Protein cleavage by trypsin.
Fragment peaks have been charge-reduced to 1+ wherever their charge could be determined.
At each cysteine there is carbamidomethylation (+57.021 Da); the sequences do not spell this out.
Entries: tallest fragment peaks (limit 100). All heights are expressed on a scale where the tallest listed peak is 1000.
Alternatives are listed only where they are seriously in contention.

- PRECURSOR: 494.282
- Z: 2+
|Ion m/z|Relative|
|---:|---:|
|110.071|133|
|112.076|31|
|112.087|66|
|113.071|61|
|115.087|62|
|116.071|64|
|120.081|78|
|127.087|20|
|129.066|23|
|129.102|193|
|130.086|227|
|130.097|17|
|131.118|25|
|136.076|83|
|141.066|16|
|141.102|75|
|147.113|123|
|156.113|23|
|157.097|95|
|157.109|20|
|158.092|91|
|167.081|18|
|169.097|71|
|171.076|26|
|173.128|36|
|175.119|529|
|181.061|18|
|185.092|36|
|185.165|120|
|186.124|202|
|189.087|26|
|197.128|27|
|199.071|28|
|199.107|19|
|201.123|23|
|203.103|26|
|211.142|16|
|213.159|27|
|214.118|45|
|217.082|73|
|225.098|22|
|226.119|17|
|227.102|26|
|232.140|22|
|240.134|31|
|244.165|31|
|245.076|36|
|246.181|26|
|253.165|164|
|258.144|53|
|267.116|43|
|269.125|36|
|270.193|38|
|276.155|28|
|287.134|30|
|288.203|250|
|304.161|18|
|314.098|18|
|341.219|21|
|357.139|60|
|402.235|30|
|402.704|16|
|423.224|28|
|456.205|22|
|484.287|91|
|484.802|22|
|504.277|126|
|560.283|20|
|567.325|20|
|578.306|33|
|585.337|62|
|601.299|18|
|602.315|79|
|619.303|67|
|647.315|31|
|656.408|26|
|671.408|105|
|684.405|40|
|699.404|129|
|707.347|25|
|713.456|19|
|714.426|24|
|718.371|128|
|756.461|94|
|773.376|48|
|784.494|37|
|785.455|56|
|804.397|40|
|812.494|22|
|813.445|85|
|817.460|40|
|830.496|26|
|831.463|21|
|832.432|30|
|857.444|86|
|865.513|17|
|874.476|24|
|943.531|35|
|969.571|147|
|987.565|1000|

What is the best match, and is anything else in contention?
LRVDTVER, probability 0.99

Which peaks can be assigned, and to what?
112.09 imm(R-NH3)
157.11 y1-H2O
158.09 y1-NH3
175.12 y1
253.17 b2-NH3
270.19 b2
287.13 y2-NH3
304.16 y2
484.29 b4
504.28 y4
567.33 b5-H2O
585.34 b5
601.30 y5-H2O
619.30 y5
656.41 a6
684.41 b6
718.37 y6
785.46 a7
813.45 b7
857.44 y7-NH3
874.48 y7

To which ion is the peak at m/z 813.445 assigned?
The peak at m/z 813.445 is the ion b7, which here means the first 7 residues (LRVDTVE), charge 1+.